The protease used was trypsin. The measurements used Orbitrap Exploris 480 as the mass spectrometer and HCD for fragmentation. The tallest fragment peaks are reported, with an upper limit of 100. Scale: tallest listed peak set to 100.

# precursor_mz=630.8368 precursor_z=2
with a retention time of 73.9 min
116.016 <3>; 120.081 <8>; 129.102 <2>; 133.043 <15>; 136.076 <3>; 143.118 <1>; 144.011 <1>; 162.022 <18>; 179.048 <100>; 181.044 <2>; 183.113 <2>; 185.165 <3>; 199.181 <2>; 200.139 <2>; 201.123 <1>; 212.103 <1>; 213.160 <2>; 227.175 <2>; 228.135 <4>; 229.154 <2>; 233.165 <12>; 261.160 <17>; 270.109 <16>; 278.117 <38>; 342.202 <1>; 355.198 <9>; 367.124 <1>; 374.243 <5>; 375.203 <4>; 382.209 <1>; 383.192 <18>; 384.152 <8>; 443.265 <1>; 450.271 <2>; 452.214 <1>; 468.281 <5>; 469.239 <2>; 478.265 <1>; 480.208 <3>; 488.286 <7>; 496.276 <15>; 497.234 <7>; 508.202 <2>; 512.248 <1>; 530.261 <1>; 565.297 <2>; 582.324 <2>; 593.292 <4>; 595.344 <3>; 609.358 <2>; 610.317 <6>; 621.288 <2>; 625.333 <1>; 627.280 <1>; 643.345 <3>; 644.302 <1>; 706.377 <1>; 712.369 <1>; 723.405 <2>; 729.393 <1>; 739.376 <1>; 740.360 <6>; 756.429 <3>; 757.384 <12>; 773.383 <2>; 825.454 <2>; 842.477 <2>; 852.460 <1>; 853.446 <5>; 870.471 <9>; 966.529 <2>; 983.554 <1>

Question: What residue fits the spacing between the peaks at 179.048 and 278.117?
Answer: The spacing of 99.069 matches valine (V), whose residue mass is 99.068.

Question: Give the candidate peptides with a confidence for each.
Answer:
1. IFINPGDIIVC(+57.02) - 99%

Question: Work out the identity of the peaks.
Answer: immonium F at 120.081, immonium C(cam) at 133.043, y1 at 179.048, int IV-CO at 185.165, int II-CO at 199.181, int IN-CO at 200.139, int NP at 212.103, int IV at 213.160, int II at 227.175, int IN at 228.135, a2 at 233.165, b2 at 261.160, int PGD at 270.109, y2 at 278.117, int DII at 342.202, b3 at 374.243, int FIN at 375.203, int INPG at 382.209, int PGDI at 383.192, int NPGD at 384.152, b4 at 488.286, int PGDII at 496.276, int PGDIIV at 595.344, b6-NH3 at 625.333, a7 at 729.393, b7-H2O at 739.376, b7-NH3 at 740.360, b7 at 757.384, y7 at 773.383, a8 at 842.477, b8-H2O at 852.460, b8-NH3 at 853.446, b8 at 870.471, b9-NH3 at 966.529, b9 at 983.554

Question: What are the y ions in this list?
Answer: y1, y2 and y7.

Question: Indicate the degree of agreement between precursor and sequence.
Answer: The error is +0.5 ppm relative to the theoretical m/z of 630.8365.